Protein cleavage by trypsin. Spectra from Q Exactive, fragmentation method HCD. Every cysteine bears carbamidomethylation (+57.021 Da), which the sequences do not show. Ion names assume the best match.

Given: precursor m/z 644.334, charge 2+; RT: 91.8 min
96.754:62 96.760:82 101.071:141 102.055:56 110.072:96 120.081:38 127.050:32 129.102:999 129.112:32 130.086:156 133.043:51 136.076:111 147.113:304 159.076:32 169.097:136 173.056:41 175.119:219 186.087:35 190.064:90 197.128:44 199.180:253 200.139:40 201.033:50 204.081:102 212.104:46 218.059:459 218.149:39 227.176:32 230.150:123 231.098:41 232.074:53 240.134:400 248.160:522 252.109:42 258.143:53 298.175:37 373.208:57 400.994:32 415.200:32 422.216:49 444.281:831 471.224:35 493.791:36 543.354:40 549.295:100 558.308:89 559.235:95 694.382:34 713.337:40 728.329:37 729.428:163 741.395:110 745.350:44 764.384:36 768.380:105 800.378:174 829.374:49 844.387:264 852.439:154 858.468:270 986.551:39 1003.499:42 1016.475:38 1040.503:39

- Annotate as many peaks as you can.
  147.113: y1
248.160: y2
444.281: y4
543.354: y5
729.428: y6
858.468: y7
493.791: y8^2
558.308: y9^2
173.056: b2
559.235: b5
844.387: b7
471.224: b8^2
1040.503: b9
129.102: y1-18
130.086: y1-17
230.150: y2-18
298.175: internal-PVT
415.200: internal-EWV
102.055: imm. E

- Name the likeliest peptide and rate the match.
  GDEKEWVPVTK
ID confidence: confident, 99%

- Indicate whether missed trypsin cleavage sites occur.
  The enzyme failed to cut after K4, giving a count of 1.

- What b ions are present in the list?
  b2, b5, b7, b8 and b9.

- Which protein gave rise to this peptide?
  Small ribosomal subunit protein uS5 (TRIADDRAFT_37229, B3RPU7, Trichoplax adhaerens), residues 44 to 54.